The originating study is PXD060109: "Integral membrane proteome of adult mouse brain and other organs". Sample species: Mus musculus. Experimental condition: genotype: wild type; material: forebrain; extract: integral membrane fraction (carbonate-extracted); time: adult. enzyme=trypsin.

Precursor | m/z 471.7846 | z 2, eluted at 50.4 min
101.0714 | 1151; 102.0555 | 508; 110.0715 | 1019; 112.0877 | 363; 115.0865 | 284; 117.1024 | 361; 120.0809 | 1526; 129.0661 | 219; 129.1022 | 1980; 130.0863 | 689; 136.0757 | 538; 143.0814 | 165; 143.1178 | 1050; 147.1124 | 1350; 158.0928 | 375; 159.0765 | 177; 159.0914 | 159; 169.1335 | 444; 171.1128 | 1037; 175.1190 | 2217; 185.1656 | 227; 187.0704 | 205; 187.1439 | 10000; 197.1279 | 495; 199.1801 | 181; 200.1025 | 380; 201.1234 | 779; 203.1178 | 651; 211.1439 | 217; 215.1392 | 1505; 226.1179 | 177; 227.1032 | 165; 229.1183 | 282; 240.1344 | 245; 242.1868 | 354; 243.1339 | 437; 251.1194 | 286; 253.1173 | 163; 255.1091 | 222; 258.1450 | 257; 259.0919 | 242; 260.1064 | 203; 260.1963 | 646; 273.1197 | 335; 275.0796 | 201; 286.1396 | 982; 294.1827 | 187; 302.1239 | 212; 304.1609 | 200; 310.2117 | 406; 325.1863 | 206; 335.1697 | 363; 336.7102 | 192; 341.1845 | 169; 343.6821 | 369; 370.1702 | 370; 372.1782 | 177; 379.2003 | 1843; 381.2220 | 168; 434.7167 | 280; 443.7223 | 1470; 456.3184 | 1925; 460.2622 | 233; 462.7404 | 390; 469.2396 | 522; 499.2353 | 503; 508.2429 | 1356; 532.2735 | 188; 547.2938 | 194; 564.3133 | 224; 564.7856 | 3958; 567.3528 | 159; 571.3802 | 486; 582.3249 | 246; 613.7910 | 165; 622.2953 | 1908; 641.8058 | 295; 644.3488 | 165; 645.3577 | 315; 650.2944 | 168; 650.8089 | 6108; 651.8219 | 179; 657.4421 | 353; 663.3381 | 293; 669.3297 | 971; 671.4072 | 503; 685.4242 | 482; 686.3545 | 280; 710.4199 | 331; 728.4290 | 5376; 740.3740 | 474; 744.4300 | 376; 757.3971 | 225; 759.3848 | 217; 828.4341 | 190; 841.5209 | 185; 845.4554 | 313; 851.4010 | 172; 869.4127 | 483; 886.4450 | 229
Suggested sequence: TLGSQPVLK, probability 99%
Chemical formula: C42H75N11O13
Calculated monoisotopic mass: 941.5546 Da
Mass error: +0.1 ppm
Matched intensity: 40%
Bonds covered: 6 of 8
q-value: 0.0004
Source protein: Semaphorin-4A (Sema4a, Q62178)
Position in protein: 211-219
Protein's organism: Mus musculus
Annotation: imm. Q = 101.0714; y(1)-H2O = 129.1022; y(1)-NH3 = 130.0863; y(1) = 147.1124; a(2) = 187.1439; b(2)-H2O = 197.1279; b(2) = 215.1392; LGS-H2O internal = 240.1344; y(2)-H2O = 242.1868; GSQ-H2O internal = 255.1091; LGS internal = 258.1450; y(2) = 260.1963; GSQ internal = 273.1197; PVL internal = 310.2117; QPV internal = 325.1863; b(4)-H2O = 341.1845; GSQP internal = 370.1702; y(4) = 456.3184; b(5)-H2O = 469.2396; y(5)-NH3 = 567.3528; y(6) = 671.4072; y(7)-H2O = 710.4199; y(7) = 728.4290; y(8) = 841.5209
Probably co-isolated: LGDLEEAPERER/3 at m/z 471.90, with b(2) = 171.1128; y(1) = 175.1190; b(3) = 286.1396; y(2) = 304.1609; y(3) = 460.2622; y(5) = 686.3545; y(6) = 757.3971